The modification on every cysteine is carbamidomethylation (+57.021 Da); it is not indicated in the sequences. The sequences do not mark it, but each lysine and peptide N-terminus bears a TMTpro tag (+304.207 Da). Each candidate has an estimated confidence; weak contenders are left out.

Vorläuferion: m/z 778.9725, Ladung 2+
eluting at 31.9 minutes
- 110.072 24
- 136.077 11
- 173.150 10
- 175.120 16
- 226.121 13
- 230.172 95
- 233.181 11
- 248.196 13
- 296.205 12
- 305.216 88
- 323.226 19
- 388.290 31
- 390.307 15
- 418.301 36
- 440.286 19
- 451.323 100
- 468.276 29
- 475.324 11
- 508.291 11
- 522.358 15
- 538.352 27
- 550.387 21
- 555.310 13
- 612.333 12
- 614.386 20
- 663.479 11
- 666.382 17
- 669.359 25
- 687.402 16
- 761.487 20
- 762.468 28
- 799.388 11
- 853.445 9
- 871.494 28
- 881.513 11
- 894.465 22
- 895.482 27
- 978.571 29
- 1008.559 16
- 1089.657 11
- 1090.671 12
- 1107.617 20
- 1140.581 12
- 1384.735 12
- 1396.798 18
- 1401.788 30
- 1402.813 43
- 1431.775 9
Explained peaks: 451.323 (y1 +K), 550.387 (y2 +V), 663.479 (y3 +I), 1089.657 (y8), 468.276 (b1 +Y), 555.310 (b2 +S), 612.333 (b3 +G), 669.359 (b4 +G), 894.465 (b6 +PQ), 440.286 (a1), 136.077 (immonium Y), 305.216 (intact tag)
Match: YSGGPQIVK
Confidence in the match: 99%
PTMs: only the fixed ones; Formula: C59[13C]14H119N13[15N]4O19; Calculated monoisotopic mass: 1555.9219 Da; Source protein: Serine/threonine-protein phosphatase 2A 56 kDa regulatory subunit (Ppp2r5d, Q7TNL5); Location: 67-75; Species: Mus musculus; Residues whose order the peaks leave open: P5-Q6

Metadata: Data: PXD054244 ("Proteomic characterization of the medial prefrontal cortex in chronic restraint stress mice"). Species: Mus musculus. Proteins were digested with trypsin. Measured on Orbitrap Fusion Lumos.